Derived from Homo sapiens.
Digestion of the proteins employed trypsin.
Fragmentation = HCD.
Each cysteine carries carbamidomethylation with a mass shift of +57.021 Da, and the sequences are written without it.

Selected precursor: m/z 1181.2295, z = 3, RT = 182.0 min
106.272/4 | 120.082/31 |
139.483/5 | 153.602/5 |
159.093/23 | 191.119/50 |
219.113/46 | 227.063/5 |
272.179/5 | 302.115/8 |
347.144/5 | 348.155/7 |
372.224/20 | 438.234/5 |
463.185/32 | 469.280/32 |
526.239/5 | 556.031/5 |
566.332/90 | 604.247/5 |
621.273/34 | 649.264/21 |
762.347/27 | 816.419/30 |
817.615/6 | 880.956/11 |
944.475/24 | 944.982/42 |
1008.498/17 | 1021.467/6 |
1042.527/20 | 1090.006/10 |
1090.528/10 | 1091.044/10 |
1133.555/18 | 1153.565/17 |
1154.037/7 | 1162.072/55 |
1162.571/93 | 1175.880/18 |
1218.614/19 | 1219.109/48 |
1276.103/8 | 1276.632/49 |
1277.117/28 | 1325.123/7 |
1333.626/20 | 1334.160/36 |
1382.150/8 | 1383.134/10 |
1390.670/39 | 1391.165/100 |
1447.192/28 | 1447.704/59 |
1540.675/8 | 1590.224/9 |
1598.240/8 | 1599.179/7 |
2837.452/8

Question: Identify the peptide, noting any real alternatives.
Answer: {"AFEDWLNDDLGSYQGAQGNRYVGFGNTPPPQK": "99%"}

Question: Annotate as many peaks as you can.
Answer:
- 372.224: y3
- 469.280: y4
- 566.332: y5
- 1042.527: y10
- 816.419: y15^2+
- 944.475: y18^2+
- 1008.498: y19^2+
- 1133.555: y21^2+
- 1162.072: y22^2+
- 1218.614: y23^2+
- 1276.103: y24^2+
- 1333.626: y25^2+
- 1390.670: y26^2+
- 1447.192: y27^2+
- 219.113: b2
- 348.155: b3
- 463.185: b4
- 649.264: b5
- 762.347: b6
- 1153.565: y22-17^2+
- 1325.123: y25-17^2+
- 1382.150: y26-17^2+
- 191.119: a2
- 302.115: int DW
- 120.082: imm(F)
- 159.093: imm(W)
- 944.982: y18^2+ isotope
- 1162.571: y22^2+ isotope
- 1219.109: y23^2+ isotope
- 1391.165: y26^2+ isotope
- 1447.704: y27^2+ isotope

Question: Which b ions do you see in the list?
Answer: b2, b3, b4, b5 and b6.

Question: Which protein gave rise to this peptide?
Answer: ADP-ribosylation factor GTPase-activating protein 1 (ARFGAP1, Q8N6T3), residues 163 to 194.

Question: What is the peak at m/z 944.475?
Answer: m/z 944.475 is assigned as y18^2+, that is, the last 18 residues (GAQGNRYVGFGNTPPPQK), charge 2+.

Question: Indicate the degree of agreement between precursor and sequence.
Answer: The calculated m/z equals 1181.2184; accordingly, the error equals +9.4 ppm.